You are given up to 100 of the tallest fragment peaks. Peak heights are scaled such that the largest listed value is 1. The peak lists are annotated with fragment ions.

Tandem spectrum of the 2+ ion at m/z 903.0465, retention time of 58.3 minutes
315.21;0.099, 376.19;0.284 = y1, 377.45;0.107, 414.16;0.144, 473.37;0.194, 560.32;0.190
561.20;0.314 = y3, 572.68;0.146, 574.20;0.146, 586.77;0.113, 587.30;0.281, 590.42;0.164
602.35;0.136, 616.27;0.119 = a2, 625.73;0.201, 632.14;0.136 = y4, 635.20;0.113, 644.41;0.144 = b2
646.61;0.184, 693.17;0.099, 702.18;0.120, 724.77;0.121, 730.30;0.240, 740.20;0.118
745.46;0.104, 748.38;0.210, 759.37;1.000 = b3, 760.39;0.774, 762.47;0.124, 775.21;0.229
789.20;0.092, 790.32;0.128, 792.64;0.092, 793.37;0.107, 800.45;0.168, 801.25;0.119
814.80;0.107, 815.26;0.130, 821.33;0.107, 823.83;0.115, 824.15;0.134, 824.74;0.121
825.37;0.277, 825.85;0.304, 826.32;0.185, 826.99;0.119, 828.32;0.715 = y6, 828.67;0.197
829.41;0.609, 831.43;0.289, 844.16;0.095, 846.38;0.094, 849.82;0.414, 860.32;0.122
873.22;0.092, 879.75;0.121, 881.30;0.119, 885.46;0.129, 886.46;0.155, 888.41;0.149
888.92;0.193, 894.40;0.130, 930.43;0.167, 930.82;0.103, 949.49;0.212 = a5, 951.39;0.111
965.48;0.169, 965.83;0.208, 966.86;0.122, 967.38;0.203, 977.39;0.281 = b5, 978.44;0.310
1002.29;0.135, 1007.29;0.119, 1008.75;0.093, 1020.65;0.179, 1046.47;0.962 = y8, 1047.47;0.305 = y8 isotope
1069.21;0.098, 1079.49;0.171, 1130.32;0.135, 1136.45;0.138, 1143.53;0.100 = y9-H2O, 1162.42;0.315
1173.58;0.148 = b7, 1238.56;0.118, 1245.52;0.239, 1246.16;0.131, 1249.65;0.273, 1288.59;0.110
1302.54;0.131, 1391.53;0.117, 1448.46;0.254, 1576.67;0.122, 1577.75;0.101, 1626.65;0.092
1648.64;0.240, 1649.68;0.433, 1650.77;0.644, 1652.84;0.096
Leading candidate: [+229.1629]-GK[+229.1629]DAFPVAGQK[+229.1629] (prob. 0.95)
PTMs: a TMT 6/10/11-plex tag on the N-terminus, a TMT 6/10/11-plex tag on K2 and a TMT 6/10/11-plex tag on K11 | Chemical formula: C74[13C]12H140N17[15N]3O21 | Explained intensity: 23% | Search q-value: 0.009 | Neutral mass: 1804.078 Da | Order not shown by the fragments: G1-K2, A4-F5, P6-V7, G9-Q10

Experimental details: The study's record names Homo sapiens and Bos taurus. Sample conditions: strain: MM.1S; material: cells. Cleavage enzyme: trypsin. Setup: Orbitrap Fusion Lumos, CID. Low-resolution MS/MS; allow 0.5 m/z on fragment masses.